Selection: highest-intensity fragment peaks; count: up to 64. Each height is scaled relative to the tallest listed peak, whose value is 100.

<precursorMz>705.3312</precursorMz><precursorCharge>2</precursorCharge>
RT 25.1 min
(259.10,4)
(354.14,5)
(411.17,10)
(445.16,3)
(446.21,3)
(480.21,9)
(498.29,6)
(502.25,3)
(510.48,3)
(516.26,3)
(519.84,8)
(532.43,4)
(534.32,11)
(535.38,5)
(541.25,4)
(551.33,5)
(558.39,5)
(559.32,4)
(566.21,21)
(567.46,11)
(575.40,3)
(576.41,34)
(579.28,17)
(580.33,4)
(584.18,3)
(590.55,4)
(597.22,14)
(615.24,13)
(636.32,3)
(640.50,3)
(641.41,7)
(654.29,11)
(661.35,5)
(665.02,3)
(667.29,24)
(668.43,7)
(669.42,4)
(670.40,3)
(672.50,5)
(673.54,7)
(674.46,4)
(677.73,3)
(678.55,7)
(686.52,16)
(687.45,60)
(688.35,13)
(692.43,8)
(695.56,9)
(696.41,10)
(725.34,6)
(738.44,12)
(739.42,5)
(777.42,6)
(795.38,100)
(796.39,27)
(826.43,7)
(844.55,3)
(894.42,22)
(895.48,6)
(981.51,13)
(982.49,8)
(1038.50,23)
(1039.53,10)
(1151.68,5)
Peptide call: EEIGSVGATGM(+15.99)QSK
Conf.: near certain
Molecular formula: C56H96N16O24S
Calculated monoisotopic mass: 1408.6504 Da
Precursor error: -1.8 ppm
Bond coverage: 8 of 13
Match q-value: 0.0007
Protein match: M18 family aminopeptidase (SAMN02745229_02352, A0A1M5ZKM1)
Residues: 321-334
Taxon: Butyrivibrio fibrisolvens
Measured neutral mass: 1408.648 Da
Order taken from the database: G10-K14
Labelled peaks:
  259.10 b2
  354.14 b3-H2O
  411.17 b4-H2O
  498.29 b5-H2O
  516.26 b5
  519.84 y11^2
  566.21 y5
  576.41 y12^2
  597.22 b6-H2O
  615.24 b6
  654.29 b7-H2O
  667.29 y6
  668.43 y6 M+1
  696.41 precursor-H2O^2
  725.34 b8-H2O
  738.44 y7
  739.42 y7 M+1
  777.42 y8-H2O
  795.38 y8
  796.39 y8 M+1
  826.43 b9-H2O
  844.55 b9
  894.42 y9
  895.48 y9 M+1
  981.51 y10
  982.49 y10 M+1
  1038.50 y11
  1039.53 y11 M+1
  1151.68 y12

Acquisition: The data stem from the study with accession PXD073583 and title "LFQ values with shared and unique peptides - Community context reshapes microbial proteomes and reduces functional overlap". Experimental condition: medium: YCFA medium. Digested with trypsin. Note that fragmentation was by CID. MS2 resolution: low (0.5 m/z tolerance).